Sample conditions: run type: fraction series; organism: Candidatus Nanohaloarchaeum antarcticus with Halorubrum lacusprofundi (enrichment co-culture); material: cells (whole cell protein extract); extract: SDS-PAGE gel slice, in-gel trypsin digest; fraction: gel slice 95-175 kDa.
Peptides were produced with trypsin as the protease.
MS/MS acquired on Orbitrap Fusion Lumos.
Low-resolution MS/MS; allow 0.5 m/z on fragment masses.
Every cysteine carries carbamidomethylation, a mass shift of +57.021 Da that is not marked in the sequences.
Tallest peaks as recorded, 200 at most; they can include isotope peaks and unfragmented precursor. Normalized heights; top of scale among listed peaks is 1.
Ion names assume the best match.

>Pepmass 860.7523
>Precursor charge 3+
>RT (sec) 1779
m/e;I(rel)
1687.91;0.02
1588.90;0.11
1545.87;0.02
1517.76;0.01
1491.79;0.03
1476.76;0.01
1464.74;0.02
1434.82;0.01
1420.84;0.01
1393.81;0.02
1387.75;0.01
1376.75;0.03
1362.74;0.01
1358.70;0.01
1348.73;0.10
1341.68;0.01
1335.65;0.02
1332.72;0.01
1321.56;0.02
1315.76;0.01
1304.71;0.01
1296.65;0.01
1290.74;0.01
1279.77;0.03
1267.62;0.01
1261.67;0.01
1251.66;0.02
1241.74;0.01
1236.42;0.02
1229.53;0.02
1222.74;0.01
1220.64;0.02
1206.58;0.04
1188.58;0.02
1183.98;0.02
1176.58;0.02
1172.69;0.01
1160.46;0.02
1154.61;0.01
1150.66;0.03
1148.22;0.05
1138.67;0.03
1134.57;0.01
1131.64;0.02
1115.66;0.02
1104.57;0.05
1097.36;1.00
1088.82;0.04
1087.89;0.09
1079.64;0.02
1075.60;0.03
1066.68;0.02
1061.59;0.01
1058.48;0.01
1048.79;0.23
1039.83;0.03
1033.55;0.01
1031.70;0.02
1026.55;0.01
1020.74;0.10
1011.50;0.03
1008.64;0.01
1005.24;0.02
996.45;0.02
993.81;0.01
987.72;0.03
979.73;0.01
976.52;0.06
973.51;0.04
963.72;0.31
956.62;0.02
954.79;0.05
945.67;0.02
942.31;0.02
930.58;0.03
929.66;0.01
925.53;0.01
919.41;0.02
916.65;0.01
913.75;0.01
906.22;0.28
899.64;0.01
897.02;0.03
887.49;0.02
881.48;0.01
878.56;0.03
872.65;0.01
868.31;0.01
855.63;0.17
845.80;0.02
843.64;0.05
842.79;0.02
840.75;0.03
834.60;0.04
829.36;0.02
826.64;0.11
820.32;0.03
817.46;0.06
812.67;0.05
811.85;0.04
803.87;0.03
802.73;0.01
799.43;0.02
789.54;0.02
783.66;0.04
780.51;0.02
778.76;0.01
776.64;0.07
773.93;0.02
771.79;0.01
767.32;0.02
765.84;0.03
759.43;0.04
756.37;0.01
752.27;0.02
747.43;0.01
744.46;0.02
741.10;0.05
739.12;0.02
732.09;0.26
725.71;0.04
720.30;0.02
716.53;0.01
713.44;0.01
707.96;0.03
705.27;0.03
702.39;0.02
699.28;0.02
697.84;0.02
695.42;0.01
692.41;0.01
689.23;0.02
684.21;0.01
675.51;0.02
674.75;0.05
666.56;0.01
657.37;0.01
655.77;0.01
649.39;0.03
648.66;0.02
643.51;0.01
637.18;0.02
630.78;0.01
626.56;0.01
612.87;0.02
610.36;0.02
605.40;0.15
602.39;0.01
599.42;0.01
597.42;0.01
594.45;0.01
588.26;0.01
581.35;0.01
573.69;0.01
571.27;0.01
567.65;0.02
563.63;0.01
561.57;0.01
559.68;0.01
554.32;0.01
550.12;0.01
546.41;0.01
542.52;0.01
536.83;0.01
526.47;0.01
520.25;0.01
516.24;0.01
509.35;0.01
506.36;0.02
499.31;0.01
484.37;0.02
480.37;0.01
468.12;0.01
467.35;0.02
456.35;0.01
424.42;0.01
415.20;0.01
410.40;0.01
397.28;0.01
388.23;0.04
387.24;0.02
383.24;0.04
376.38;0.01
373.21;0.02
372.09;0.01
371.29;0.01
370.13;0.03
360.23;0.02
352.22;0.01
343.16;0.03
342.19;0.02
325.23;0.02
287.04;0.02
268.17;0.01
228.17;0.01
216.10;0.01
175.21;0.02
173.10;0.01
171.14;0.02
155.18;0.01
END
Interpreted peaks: 175.21 y1+ | 506.36 y4+ | 605.40 y5+ | 817.46 y7+ | 973.51 y8+ | 741.10 y13++ | 776.64 y14++ | 855.63 y16++ | 906.22 y17++ | 963.72 y18++ | 1048.79 y20++ | 1097.36 y21++ | 287.04 b3+ | 388.23 b4+ | 799.43 y7-H2O+ | 956.62 y8-NH3+ | 370.13 b4-H2O+ | 752.27 b8-H2O+ | 732.09 y21+++ or y13-H2O++
First choice: GDNTPGLDTSAAALGHERPDVPAYR
Posterior probability: 99%
Could also be: -
Modifications: none | Calculated mass: 2579.2364 Da | Mass error: -0.5 ppm | Intensity explained: 43% | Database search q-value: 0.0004 | Order taken from the database: G1-N3, G6-L7, S10-A11, A13-E17, P19-D20, P22-Y24